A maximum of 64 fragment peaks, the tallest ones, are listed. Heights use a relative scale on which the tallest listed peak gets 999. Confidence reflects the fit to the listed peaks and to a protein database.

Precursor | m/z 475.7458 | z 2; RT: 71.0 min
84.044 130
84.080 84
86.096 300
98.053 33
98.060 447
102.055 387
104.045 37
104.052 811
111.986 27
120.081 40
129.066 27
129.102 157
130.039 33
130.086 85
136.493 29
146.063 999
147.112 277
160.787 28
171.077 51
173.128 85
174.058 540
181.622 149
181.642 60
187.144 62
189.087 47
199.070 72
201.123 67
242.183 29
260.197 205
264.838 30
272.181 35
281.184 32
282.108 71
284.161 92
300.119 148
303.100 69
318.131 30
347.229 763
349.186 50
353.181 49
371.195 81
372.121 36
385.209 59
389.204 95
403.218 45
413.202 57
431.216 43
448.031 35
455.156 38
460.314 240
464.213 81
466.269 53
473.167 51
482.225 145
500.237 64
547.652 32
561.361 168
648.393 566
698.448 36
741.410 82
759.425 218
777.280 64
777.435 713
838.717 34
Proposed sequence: [+42.0106]-MESTISLK 99%
Modified residues: acetylation on the N-terminus | Elemental formula: C40H71N9O15S | Calculated monoisotopic mass: 949.4790 Da | Cleavages seen: 7 of 7 | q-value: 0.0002 | From protein: Mitochondrial import receptor subunit TOM7-1 (TOM7-1, Q9ASY8) | Protein positions: 1-8 | Protein's organism: Arabidopsis thaliana | Order not fixed by the main ion series: none
Labelled peaks: 84.044 immonium E-H2O, 84.080 immonium K-NH3, 86.096 immonium L/I, 102.055 immonium E, 104.052 immonium M, 129.102 y1-H2O, 130.086 y1-NH3, 146.063 a1, 147.112 y1, 171.077 internal ST-H2O, 173.128 internal IS-CO, 174.058 b1, 189.087 internal ST, 201.123 internal IS, 260.197 y2, 272.181 y5-H2O++, 281.184 y5++, 300.119 internal EST-H2O, 303.100 b2, 318.131 internal EST, 347.229 y3, 372.121 b3-H2O, 389.204 internal STIS, 431.216 internal ESTI, 460.314 y4, 473.167 b4-H2O, 561.361 y5, 648.393 y6, 759.425 y7-H2O, 777.435 y7

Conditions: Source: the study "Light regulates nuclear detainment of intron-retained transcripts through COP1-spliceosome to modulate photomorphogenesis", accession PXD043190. Sample organism: Arabidopsis thaliana. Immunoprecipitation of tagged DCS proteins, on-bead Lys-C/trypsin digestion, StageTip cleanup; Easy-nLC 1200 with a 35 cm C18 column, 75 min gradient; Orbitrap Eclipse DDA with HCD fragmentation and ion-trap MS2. Recorded for this sample: genotype: DCS3 overexpression (HA tag); treatment: immunoprecipitation bait DCS3 (HA tag). Protein digestion was performed with trypsin. Fragmentation = HCD.